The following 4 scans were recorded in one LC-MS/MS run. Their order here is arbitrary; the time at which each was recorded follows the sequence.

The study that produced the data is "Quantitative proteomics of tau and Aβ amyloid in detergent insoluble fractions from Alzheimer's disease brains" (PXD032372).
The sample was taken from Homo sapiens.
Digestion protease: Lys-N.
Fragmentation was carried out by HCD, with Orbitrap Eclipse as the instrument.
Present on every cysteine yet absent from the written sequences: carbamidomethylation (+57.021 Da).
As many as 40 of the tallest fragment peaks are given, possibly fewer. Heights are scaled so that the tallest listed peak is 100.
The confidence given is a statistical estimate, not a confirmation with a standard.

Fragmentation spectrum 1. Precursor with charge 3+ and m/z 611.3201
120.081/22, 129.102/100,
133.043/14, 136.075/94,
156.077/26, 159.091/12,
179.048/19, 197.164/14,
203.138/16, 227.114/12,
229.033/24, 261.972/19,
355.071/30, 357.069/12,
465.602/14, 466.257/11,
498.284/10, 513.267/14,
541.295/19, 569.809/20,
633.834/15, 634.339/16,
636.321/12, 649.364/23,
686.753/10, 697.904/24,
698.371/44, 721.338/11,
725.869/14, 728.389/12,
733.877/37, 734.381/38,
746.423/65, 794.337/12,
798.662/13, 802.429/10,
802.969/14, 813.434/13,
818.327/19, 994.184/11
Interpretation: KKLAEENPDLQEAYIA
Probability: 99%
Identified fragments: 129.102 = b2 2+; 136.075 = imm. Y; 698.371 = b12 2+; 734.381 = b13 2+ isotope; 733.877 = b13 2+; 569.809 = b10 2+; 203.138 = y2; 634.339 = b11 2+ isotope; 633.834 = b11 2+; 513.267 = b9 2+; 813.434 = b7
tR = 54.7 min

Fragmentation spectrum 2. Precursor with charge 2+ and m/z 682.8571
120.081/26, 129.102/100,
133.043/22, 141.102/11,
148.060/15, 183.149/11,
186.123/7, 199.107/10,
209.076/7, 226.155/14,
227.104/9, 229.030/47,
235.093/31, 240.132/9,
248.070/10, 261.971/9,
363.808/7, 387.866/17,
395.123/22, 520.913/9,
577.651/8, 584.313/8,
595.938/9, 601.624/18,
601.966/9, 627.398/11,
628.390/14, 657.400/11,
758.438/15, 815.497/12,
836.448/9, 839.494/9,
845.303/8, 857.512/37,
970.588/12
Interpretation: KITNSLTVLCSE
Probability: 99%
Identified fragments: 857.512 = b8; 235.093 = y2; 395.123 = y3; 133.043 = imm. C(cam); 148.060 = y1; 758.438 = b7; 970.588 = b9; 657.400 = b6; 839.494 = b8-H2O
tR = 62.8 min

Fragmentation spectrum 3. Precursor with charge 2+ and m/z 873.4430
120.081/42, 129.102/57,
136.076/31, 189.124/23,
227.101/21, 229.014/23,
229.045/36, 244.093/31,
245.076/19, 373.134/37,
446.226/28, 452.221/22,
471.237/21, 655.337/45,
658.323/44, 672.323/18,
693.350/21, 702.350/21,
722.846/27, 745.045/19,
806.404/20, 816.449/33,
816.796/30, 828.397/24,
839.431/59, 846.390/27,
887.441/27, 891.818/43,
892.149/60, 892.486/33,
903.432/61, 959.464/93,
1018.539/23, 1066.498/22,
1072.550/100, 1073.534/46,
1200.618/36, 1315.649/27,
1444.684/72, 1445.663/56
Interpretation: KETSPESSLIQDEIAV
Probability: 99%
Identified fragments: 1072.550 = b10; 959.464 = b9; 1444.684 = b13; 658.323 = b12 2+; 373.134 = QDE internal; 1200.618 = b11; 446.226 = b4; 1315.649 = b12; 722.846 = b13 2+; 846.390 = b8; 189.124 = y2; 471.237 = b9-H2O 2+; 806.404 = b15-NH3 2+; 672.323 = b6
tR = 78.8 min

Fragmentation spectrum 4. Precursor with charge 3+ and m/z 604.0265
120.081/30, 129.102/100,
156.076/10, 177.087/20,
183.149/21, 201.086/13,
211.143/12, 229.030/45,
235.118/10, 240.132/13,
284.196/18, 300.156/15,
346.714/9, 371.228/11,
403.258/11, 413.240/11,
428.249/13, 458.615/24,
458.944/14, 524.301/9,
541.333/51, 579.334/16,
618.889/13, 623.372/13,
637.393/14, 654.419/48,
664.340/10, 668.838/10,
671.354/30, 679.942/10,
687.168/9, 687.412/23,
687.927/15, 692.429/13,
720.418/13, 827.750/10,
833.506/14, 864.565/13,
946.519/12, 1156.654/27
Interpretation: KEAVILPIKFPHLFTG
Probability: 99%
Identified fragments: 541.333 = b5; 654.419 = b6; 671.354 = y6; 120.081 = imm. F; 1156.654 = y10; 687.412 = b12 2+; 183.149 = LP-CO internal; 177.087 = y2; 284.196 = AVI internal; 300.156 = EAV internal; 637.393 = b6-NH3; 240.132 = b2-H2O; 428.249 = b4; 864.565 = b8; 720.418 = PIKFPH internal; 618.889 = b11 2+; 201.086 = EA internal; 946.519 = y8; 211.143 = LP internal; 413.240 = EAVI internal; 235.118 = PH internal; 524.301 = b5-NH3
tR = 91.1 min